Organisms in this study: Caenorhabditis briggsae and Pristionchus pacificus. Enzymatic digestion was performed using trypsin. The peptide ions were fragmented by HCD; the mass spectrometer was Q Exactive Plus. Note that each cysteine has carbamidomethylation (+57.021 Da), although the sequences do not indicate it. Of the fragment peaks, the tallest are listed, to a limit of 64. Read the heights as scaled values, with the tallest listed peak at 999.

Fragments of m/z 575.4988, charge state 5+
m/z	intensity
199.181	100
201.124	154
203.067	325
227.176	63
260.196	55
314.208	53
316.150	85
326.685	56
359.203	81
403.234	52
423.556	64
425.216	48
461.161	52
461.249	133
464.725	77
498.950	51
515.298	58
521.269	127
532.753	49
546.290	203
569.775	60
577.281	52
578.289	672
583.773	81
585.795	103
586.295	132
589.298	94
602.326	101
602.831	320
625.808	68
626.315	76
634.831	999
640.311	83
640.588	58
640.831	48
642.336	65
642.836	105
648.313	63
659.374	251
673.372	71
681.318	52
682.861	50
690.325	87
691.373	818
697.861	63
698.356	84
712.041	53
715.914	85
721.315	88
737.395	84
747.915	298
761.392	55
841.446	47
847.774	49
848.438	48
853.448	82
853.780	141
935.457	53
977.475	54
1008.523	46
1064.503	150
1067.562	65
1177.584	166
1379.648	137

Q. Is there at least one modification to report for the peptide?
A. Yes, the peptide is modified: oxidation on M19.

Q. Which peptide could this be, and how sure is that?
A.
* SDLSSIHPLENGEILLNLM[Oxidation]EHRPSR, probability 99%

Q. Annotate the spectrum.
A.
y3 359.203
y5++ 326.685
y7++ 464.725
y8++ 521.269
y9++ 578.289
y10++ 634.831
y10+++ 423.556
y11++ 691.373
y11+++ 461.249
y12++ 747.915
y12+++ 498.950
y18++ 1067.562
y18+++ 712.041
y22+++ 853.448
b2 203.067
b3 316.150
b12++ 625.808
b13 1379.648
b13++ 690.325
y9-CH4SO++ 546.290
y9-NH3++ 569.775
y10-CH4SO++ 602.831
y10-NH3++ 626.315
y11-CH4SO++ 659.374
y11-NH3++ 682.861
y12-CH4SO++ 715.914
b13-H2O++ 681.318
internal IL-CO 199.181
internal LS 201.124
internal IL 227.176
internal SSIH 425.216
y22+++ iso1 853.780

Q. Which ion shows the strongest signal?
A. The signal at m/z 634.831 is annotated y10++: the last 10 residues (LNLMEHRPSR), charge 2+.

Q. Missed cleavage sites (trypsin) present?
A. No site was missed.